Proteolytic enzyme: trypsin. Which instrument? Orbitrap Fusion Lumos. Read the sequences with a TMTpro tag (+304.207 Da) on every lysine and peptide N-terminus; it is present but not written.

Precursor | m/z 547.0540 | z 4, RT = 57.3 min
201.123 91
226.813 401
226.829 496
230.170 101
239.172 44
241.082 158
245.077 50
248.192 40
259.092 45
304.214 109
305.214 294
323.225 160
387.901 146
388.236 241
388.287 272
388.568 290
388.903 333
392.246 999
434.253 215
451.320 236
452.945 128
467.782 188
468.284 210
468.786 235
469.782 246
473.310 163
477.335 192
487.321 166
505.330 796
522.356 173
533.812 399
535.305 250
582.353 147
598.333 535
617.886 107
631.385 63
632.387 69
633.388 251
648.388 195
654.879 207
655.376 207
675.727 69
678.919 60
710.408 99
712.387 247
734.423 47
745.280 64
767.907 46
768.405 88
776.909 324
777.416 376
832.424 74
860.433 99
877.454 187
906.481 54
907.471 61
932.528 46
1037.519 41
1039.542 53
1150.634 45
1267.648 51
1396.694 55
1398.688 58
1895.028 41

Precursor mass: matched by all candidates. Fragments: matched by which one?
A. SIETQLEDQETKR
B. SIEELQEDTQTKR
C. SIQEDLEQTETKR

C

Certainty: secure, 99%
Peak labels:
304.214 y(2)++
469.782 y(5)++
533.812 y(6)++
598.333 y(7)++
654.879 y(8)++
712.387 y(9)++
776.909 y(10)++
392.246 b(1)
505.330 b(2)
633.388 b(3)
877.454 b(5)
767.907 y(10)-H2O++
832.424 y(11)-NH3++
487.321 b(2)-H2O
860.433 b(5)-NH3
477.335 a(2)
245.077 internal ED
305.214 cleaved tag
655.376 y(8)++ M+1
777.416 y(10)++ M+1